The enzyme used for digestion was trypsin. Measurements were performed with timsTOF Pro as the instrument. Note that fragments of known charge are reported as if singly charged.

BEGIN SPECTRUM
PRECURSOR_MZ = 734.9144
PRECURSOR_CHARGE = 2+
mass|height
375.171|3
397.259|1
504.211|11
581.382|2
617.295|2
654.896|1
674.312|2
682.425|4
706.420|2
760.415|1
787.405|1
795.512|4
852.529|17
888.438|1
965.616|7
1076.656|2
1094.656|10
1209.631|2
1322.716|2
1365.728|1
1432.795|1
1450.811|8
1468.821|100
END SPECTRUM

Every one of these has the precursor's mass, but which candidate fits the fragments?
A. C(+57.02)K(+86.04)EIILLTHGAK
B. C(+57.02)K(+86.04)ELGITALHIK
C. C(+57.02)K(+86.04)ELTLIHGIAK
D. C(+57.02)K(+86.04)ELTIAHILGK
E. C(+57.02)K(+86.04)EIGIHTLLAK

Answer: B (C(+57.02)K(+86.04)ELGITALHIK). b and y ions that find a matching peak: 8 for A, 16 for B, 8 for C, 8 for D and 12 for E.

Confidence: fairly high, 90%
Assigned peaks: [(1468.821, "p"), (852.529, "y8"), (504.211, "b3"), (1094.656, "y10"), (965.616, "y9"), (682.425, "y6"), (795.512, "y7"), (375.171, "b2"), (1322.716, "b11"), (617.295, "b4"), (581.382, "y5"), (1209.631, "b10"), (1076.656, "y10-H2O"), (674.312, "b5"), (888.438, "b7"), (787.405, "b6"), (654.896, "y11^2"), (397.259, "y3")]